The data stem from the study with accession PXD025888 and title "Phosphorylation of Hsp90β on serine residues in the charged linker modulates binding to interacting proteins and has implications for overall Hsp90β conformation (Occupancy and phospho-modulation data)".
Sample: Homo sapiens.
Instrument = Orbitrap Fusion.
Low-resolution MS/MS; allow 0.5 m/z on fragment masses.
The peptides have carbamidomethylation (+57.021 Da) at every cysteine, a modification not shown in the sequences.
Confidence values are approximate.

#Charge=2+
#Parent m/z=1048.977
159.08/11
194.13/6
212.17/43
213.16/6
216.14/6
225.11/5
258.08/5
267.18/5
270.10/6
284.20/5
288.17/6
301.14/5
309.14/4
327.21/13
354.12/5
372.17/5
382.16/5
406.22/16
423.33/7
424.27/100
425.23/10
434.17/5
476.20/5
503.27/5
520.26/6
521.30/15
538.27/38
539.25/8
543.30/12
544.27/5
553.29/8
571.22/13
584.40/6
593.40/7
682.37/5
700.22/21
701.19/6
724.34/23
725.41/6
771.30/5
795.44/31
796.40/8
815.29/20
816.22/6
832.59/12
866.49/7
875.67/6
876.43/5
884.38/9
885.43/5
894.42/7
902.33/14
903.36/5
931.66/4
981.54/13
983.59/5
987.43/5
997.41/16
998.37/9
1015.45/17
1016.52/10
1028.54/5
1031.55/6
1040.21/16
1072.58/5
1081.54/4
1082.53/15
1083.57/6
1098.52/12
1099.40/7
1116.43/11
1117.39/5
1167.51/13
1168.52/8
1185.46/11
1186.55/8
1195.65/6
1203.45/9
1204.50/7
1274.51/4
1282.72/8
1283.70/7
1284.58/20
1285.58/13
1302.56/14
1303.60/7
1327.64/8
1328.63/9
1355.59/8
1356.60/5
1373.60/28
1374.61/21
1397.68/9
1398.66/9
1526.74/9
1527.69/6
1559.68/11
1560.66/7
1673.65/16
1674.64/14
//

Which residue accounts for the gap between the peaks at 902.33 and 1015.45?
Difference 113.12, in line with leucine or isoleucine (L/I) (residue mass 113.08).

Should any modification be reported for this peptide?
Yes. Present: a heavy SILAC label on K19.

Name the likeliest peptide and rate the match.
MSQSHEDSLTSVAWNPDGK(+8.01)
Confidence: 0.99

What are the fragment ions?
159.08: W immonium; 194.13: y2-H2O; 212.17: y2; 309.14: y3-H2O; 327.21: y3; 406.22: a4 or y4-H2O; 424.27: y4; 425.23: y4 M+1; 434.17: b4; 520.26: y5-H2O; 521.30: y5-NH3; 538.27: y5; 539.25: y5 M+1; 543.30: a5; 553.29: b5-H2O; 571.22: b5; 682.37: b6-H2O; 700.22: b6; 701.19: b6 M+1; 724.34: y6; 725.41: y6 M+1; 795.44: y7; 796.40: y7 M+1; 815.29: b7; 816.22: b7 M+1; 832.59: y15++; 884.38: b8-H2O; 894.42: y8; 902.33: b8; 903.36: b8 M+1; 981.54: y9; 983.59: y18++; 987.43: a9; 997.41: b9-H2O; 1015.45: b9; 1016.52: b9 M+1; 1040.21: precursor-H2O++; 1082.53: y10; 1083.57: y10 M+1; 1098.52: b10-H2O; 1116.43: b10; 1117.39: b10 M+1; 1185.46: b11-H2O; 1195.65: y11; 1203.45: b11; 1204.50: b11 M+1; 1282.72: y12; 1283.70: y12 M+1; 1284.58: b12-H2O; 1302.56: b12; 1303.60: b12 M+1; 1355.59: b13-H2O; 1373.60: b13; 1374.61: b13 M+1; 1397.68: y13; 1398.66: y13 M+1; 1526.74: y14; 1527.69: y14 M+1; 1559.68: b14; 1560.66: b14 M+1; 1673.65: b15; 1674.64: b15 M+1